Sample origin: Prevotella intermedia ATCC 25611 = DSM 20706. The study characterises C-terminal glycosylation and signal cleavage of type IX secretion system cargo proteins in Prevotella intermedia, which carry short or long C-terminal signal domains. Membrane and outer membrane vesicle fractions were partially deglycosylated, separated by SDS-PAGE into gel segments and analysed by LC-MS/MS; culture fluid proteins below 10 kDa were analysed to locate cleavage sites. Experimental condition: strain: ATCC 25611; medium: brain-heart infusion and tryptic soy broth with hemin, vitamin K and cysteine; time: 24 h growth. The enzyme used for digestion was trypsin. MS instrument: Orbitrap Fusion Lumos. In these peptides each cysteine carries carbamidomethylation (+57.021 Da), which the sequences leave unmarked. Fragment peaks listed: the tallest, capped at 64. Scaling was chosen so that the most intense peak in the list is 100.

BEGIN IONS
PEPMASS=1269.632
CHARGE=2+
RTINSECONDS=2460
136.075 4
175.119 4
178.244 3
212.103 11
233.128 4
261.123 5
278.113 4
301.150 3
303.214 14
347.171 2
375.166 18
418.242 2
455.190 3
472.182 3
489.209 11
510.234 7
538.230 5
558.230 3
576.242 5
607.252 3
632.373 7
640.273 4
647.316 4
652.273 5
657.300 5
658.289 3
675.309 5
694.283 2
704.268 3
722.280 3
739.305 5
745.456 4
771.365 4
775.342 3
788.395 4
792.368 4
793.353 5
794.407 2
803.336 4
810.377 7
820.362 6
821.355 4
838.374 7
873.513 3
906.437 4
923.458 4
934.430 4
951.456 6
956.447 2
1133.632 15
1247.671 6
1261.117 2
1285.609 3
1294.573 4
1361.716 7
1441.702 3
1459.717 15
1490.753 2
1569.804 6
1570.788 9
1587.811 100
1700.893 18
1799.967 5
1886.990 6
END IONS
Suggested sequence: YPNYNSVIPENNPYQITIDRK [high]
Intensity explained: 78% | Backbone bonds with an ion: 16 of 20 | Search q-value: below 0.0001 | Protein match: Beta sliding clamp (dnaN, A0A2D3N9J5) | Residues: 243-263 | Species: Prevotella intermedia | Stretches of unproven order: Y1-P2, P13-Y14, T17-I18, R20-K21
Fragment matches: imm Y = 136.075, internal PN = 212.103, a2 = 233.128, b2 = 261.123, internal NY = 278.113, internal NSV = 301.150, y2 = 303.214, a3 = 347.171, b3 = 375.166, y3 = 418.242, internal PENN = 455.190, internal PNYN = 489.209, a4 = 510.234, b4 = 538.230, internal PNYNS = 576.242, y5 = 632.373, b5 = 652.273, internal PNYNSV = 675.309, b6-NH3 = 722.280, b6 = 739.305, y6 = 745.456, y13(2+) = 794.407, a7 = 810.377, b7-H2O = 820.362, b7 = 838.374, y7 = 873.513, a8 = 923.458, b8-NH3 = 934.430, b8 = 951.456, y9 = 1133.632, y10 = 1247.671, prec-NH3(2+) = 1261.117, y11 = 1361.716, y12 = 1490.753, y13-H2O = 1569.804, y13-NH3 = 1570.788, y13 = 1587.811, y14 = 1700.893, y15 = 1799.967, y16 = 1886.990